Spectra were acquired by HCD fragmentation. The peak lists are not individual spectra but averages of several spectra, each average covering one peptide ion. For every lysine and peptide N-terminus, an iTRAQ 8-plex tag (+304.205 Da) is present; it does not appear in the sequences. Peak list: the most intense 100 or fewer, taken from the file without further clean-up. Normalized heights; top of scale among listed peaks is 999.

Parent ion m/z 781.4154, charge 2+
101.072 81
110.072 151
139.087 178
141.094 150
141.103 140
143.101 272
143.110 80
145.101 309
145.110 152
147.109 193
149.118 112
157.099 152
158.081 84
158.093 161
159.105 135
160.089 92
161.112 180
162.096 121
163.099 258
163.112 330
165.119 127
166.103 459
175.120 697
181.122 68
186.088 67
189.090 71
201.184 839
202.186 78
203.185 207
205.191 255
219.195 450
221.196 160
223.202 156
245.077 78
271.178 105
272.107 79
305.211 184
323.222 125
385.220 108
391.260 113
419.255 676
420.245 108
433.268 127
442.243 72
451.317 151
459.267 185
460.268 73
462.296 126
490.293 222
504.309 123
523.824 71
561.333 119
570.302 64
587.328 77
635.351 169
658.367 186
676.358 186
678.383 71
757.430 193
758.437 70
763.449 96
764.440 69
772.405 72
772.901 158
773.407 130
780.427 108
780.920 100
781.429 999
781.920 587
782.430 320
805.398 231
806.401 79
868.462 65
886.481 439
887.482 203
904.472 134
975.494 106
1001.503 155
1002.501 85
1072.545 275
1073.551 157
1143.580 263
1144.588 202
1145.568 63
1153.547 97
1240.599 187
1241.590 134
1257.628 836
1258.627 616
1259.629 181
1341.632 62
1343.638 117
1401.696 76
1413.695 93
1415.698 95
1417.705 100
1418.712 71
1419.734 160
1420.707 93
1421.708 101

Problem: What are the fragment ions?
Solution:
1257.628 → b10-NH3
175.120 → y1
419.255 → b1
1258.627 → b10-NH3 isotope
886.481 → y8
1072.545 → y10
1143.580 → y11
805.398 → b5
490.293 → b2
887.482 → y8 isotope
1144.588 → y11 isotope
757.430 → y7
676.358 → b4
658.367 → y6
459.267 → y4
305.211 → intact tag
1259.629 → b10-NH3 2nd isotope
158.093 → y1-NH3
772.901 → p-NH3++
1073.551 → y10 isotope
1001.503 → y9
904.472 → b6
773.407 → p-NH3++ isotope
462.296 → a2
561.333 → b3
391.260 → a1
385.220 → y3-NH3
975.494 → b7
271.178 → y2-NH3
1002.501 → y9 isotope
101.072 → Imm-Q
806.401 → b5 isotope
587.328 → y5
460.268 → y4 isotope
772.405 → p-H2O++
442.243 → y4-NH3
758.437 → y7 isotope
868.462 → y8-H2O
570.302 → y5-NH3

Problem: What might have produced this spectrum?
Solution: NAADEVAQGNLR (secure, 99%)